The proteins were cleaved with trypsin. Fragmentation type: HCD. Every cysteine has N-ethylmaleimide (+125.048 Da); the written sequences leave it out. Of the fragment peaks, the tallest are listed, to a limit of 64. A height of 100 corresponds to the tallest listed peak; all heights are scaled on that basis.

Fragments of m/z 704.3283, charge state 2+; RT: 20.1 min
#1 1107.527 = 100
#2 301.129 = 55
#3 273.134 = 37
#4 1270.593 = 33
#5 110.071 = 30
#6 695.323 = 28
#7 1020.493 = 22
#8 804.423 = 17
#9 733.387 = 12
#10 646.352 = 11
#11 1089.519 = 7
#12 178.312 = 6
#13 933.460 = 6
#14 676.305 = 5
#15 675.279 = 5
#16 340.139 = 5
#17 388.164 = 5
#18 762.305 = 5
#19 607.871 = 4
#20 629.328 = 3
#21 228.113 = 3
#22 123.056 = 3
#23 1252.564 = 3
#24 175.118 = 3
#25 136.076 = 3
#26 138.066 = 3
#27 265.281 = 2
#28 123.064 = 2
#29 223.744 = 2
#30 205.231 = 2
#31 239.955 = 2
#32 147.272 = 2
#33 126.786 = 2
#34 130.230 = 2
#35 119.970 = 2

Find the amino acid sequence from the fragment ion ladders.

Precursor record: m/z 704.3283 | charge 2+ | neutral mass 1406.642 Da.

Beginning at water plus a proton (19.018), read the y ions from the C-terminus:
y1 175.118: +156.100 = R
y 646.352: +471.234 = a gap that this step does not resolve
y 733.387: +87.035 = S
y 804.423: +71.036 = A
y 933.460: +129.037 = E
y 1020.493: +87.033 = S
y 1107.527: +87.034 = S
y 1270.593: +163.066 = Y
MH+ - last y ion: 137.06 = H

b series (read from the N-terminus; start 1.007, a proton):
b2 301.129: +300.122 = a gap (could be H + Y, or N + W, in either order)
b3 388.164: +87.035 = S
b 675.279: +287.115 = a gap (could be T + W, in either order)
b 762.305: +87.026 = S

Sequence with mass gaps: HYSSEAS[471.234 Da]R.

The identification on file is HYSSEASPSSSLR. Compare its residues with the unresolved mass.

PSSSL accounts for the 471.234 gap (calc. 471.233).
Total: 1406.643 Da calculated, 1406.642 Da from the precursor.

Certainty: near certain
Peak labels:
- 110.071: Imm-H
- 136.076: Imm-Y
- 175.118: y1
- 273.134: a2
- 301.129: b2
- 388.164: b3
- 629.328: y6-NH3
- 646.352: y6
- 675.279: b6
- 695.323: p-H2O^2
- 733.387: y7
- 762.305: b7
- 804.423: y8
- 933.460: y9
- 1020.493: y10
- 1089.519: y11-H2O
- 1107.527: y11
- 1252.564: y12-H2O
- 1270.593: y12